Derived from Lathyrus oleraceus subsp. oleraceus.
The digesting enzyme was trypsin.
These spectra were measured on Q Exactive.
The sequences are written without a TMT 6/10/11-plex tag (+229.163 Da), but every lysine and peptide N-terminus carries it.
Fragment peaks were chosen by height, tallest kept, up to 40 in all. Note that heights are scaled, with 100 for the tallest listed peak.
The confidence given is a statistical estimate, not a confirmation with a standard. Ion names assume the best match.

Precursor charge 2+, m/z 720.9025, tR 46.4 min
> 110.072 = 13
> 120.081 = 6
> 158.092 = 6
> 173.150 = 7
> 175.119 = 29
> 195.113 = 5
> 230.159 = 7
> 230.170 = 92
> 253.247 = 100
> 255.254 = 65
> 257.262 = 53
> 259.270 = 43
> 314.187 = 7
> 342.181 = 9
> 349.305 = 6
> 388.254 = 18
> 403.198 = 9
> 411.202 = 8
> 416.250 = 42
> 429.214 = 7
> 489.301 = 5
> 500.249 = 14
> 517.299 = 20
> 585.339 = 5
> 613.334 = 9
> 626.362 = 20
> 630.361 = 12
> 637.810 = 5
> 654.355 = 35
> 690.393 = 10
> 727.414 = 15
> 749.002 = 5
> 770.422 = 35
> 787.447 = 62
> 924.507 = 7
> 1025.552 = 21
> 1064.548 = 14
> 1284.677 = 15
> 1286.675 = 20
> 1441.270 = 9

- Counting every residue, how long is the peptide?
  It has 10 residues.

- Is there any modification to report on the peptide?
  No, nothing to report.

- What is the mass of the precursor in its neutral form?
  Applying (m/z − 1.00728) × 2 yields 1439.790 Da.

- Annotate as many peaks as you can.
    175.119 y1
  690.393 y6
  787.447 y7
  924.507 y8
  1025.552 y9
  416.250 b1
  517.299 b2
  654.355 b3
  158.092 y1-NH3
  770.422 y7-NH3
  1064.548 b7-H2O
  388.254 a1
  489.301 a2
  626.362 a3
  342.181 int(PPF)
  403.198 int(PFSA)
  429.214 int(PPFS)
  500.249 int(PPFSA)
  613.334 int(PPFSAI)
  110.072 imm H
  120.081 imm F
  230.170 intact tag

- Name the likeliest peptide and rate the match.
  WTHPPFSAIR
Confidence in the match: firm

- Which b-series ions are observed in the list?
  b1, b2 and b3.